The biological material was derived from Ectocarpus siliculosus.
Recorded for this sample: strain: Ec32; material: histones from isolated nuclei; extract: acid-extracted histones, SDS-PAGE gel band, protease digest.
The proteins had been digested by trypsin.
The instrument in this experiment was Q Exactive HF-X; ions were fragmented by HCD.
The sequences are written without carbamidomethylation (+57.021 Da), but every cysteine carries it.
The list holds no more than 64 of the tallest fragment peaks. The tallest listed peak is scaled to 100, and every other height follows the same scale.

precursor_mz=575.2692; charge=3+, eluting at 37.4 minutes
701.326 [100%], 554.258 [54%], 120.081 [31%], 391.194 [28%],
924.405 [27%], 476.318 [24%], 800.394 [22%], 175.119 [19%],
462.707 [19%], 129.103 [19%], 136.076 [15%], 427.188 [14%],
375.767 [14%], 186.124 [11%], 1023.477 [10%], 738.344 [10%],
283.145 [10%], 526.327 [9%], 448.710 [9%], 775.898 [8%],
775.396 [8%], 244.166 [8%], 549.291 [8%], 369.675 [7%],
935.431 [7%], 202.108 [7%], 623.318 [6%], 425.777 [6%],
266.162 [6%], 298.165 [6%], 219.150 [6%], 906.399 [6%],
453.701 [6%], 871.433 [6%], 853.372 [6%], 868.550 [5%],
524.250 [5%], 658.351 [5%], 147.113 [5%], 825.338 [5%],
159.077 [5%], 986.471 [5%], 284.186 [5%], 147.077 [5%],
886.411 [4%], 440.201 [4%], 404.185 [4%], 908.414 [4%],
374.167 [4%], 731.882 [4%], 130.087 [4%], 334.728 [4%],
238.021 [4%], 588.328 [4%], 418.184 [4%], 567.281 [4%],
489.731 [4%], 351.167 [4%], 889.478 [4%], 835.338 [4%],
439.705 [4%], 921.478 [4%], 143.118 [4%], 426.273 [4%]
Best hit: HKEEVDDAVFYSER 0.99
Elemental formula: C75H110N20O27 | Precursor mass error: +0.5 ppm | Bonds covered: 10 of 13 | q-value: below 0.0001 | Protein's organism: Ectocarpus siliculosus | Precursor neutral mass: 1722.786 Da | Stretches of unproven order: H1-K2, S12-E13
Ions assigned: [(120.081, "imm F"), (136.076, "imm Y"), (175.119, "y1"), (266.162, "b2"), (351.167, "y5 2+"), (369.675, "b6 2+"), (374.167, "y3-NH3"), (391.194, "y3"), (418.184, "b7-H2O 2+"), (427.188, "b7 2+"), (453.701, "b8-H2O 2+"), (462.707, "b8 2+"), (524.250, "b4"), (554.258, "y4"), (623.318, "b5"), (701.326, "y5"), (738.344, "b6"), (800.394, "y6"), (853.372, "b7"), (871.433, "y7"), (906.399, "b8-H2O"), (924.405, "b8"), (1023.477, "b9")]